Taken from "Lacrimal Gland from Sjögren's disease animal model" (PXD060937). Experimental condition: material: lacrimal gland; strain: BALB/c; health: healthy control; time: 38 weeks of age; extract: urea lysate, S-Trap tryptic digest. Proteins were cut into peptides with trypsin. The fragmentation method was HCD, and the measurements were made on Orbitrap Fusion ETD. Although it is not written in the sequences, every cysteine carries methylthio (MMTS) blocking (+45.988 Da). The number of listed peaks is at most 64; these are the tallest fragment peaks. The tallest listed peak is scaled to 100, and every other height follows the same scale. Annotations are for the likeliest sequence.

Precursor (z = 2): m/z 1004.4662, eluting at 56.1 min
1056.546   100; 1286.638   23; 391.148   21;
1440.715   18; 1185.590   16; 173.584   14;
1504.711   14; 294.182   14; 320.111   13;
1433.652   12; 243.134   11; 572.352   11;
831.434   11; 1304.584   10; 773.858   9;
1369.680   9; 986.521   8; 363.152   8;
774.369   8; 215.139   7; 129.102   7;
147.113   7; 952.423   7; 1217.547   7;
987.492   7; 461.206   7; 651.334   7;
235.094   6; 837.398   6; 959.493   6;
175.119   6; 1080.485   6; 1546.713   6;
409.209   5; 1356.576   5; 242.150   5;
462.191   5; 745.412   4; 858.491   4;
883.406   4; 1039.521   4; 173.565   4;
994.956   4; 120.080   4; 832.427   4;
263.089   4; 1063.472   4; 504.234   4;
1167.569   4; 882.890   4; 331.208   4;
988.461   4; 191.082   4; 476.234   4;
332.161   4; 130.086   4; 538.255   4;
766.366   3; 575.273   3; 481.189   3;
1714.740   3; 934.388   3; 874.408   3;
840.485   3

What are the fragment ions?
- y1, 175.119
- y3, 331.208
- y5, 572.352
- y8, 831.434
- y10, 959.493
- y11, 1056.546
- y12, 1185.590
- y13, 1286.638
- y15, 1504.711
- b2, 263.089
- b3, 320.111
- b4, 391.148
- b5, 504.234
- b6, 575.273
- y11-NH3, 1039.521
- y12-H2O, 1167.569
- y14-CH4SO, 1369.680
- y15-CH4SO, 1440.715
- b9-H2O, 934.388
- a2, 235.094
- a4, 363.152
- a5, 476.234
- int(LQ), 242.150

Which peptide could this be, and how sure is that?
CIGAIAM(ox)TEPGAGSDLQGVR
Match confidence: 99%
Lower-ranked matches: none in contention